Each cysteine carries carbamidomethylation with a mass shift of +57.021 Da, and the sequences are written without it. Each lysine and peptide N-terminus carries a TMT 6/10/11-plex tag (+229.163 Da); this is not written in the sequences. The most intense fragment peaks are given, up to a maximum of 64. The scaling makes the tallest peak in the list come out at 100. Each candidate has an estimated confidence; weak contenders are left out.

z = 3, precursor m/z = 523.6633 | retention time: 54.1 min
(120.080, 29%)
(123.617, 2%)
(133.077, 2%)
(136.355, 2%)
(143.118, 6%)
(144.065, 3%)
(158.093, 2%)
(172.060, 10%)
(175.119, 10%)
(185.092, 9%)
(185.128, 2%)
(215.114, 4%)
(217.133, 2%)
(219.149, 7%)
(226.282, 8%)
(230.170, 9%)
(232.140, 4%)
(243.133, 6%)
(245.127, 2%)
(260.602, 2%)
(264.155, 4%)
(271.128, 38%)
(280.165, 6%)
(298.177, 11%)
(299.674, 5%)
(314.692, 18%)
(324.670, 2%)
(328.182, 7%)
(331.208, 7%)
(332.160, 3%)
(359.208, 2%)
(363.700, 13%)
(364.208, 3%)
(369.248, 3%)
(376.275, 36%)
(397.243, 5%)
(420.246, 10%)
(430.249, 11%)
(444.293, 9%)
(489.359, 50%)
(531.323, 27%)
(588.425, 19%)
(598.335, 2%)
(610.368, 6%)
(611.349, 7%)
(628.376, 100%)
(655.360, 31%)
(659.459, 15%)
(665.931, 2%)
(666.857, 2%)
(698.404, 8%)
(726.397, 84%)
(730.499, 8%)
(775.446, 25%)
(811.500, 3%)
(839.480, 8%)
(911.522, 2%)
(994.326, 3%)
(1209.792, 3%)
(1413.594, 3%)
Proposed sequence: EAPAGALAAVLK
Probability: 99%
Next best: n/a
Modified residues: only the fixed ones
Elemental formula: C66[13C]8H127N15[15N]2O19
Explained intensity: 39%
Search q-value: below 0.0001
Protein's organism: Homo sapiens
Neutral mass: 1567.968 Da
Stretches of unproven order: P3-A4
Matched peaks:
cleaved tag	230.17
b(1)	359.21
y(1)	376.28
b(2)	430.25
y(2)	489.36
y(3)	588.43
b(4)	598.34
b(5)	655.36
y(4)	659.46
a(6)	698.40
b(6)	726.40
y(5)	730.50
b(7)	839.48

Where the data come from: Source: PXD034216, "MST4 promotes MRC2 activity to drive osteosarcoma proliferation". Sampled organism(s): Homo sapiens. The sample: strain: SaOS-2; material: osteosarcoma cells; tmt mix: MST4 overexpression and empty vector control, three replicates each. Protease used: trypsin. Instrument = Orbitrap Fusion; fragmentation = HCD.